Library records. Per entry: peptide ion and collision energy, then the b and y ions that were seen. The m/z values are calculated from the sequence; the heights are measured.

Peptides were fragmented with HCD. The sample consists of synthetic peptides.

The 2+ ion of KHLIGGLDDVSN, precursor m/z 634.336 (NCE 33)
133.061 [40] (y1)
220.093 [43] (y2)
266.161 [22] (b2)
303.690 [1] (b6^2)
319.161 [2] (y3)
360.232 [6] (b7^2)
379.245 [34] (b3)
417.745 [14] (b8^2)
434.188 [1] (y4)
475.259 [100] (b9^2)
492.329 [35] (b4)
524.793 [16] (b10^2)
549.351 [7] (b5)
568.309 [12] (b11^2)
606.372 [8] (b6)
719.321 [1] (y7)
719.456 [12] (b7)
776.342 [1] (y8)
834.483 [12] (b8)
889.426 [1] (y9)
949.510 [63] (b9)
1048.579 [24] (b10)
1135.611 [4] (b11)

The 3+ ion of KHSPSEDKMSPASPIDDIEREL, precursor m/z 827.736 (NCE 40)
132.102 [9] (y1)
266.161 [55] (b2)
353.193 [27] (b3)
417.246 [48] (y3)
546.288 [35] (y4)
659.372 [100] (y5)
774.399 [94] (y6)
781.348 [10] (b7)
889.426 [61] (y7)
909.442 [7] (b8)
1002.510 [25] (y8)
1099.563 [72] (y9)
1186.595 [26] (y10)
1257.632 [12] (y11)
1354.685 [22] (y12)
1441.717 [15] (y13)

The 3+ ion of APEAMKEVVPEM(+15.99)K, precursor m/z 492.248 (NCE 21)
169.097 [10] (b2)
260.625 [25] (y4^2)
294.148 [6] (y2)
298.140 [5] (b3)
310.160 [5] (y5^2)
359.694 [1] (y6^2)
369.177 [3] (b4)
379.181 [5] (b7^2)
428.715 [18] (b8^2)
478.250 [32] (b9^2)
488.263 [1] (y8^2)
500.217 [7] (b5)
520.244 [100] (y4)
553.783 [4] (y9^2)
589.301 [14] (y10^2)
591.297 [1] (b11^2)
619.312 [13] (y5)
628.312 [3] (b6)
653.823 [45] (y11^2)
702.349 [19] (y12^2)
718.380 [3] (y6)
757.355 [5] (b7)
847.423 [1] (y7)
856.423 [24] (b8)
955.492 [9] (b9)

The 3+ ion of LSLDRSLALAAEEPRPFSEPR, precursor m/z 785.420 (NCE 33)
175.119 [3] (y1)
201.123 [1] (b2)
272.172 [35] (y2)
366.687 [1] (y6^2)
493.264 [14] (y8^2)
520.809 [1] (b10^2)
556.327 [1] (b11^2)
557.786 [3] (y9^2)
585.336 [1] (b5)
622.307 [1] (y10^2)
657.826 [1] (y11^2)
693.344 [1] (y12^2)
732.367 [3] (y6)
749.886 [1] (y13^2)
785.405 [100] (y14^2)
811.947 [1] (b15^2)
841.947 [1] (y15^2)
856.489 [1] (b8)
885.463 [2] (y16^2)
963.513 [1] (y17^2)
977.523 [1] (b18^2)
985.521 [1] (y8)
1040.610 [1] (b10)
1042.045 [19] (b19^2)
1090.571 [1] (b20^2)
1111.647 [1] (b11)
1240.690 [2] (b12)
1369.732 [4] (b13)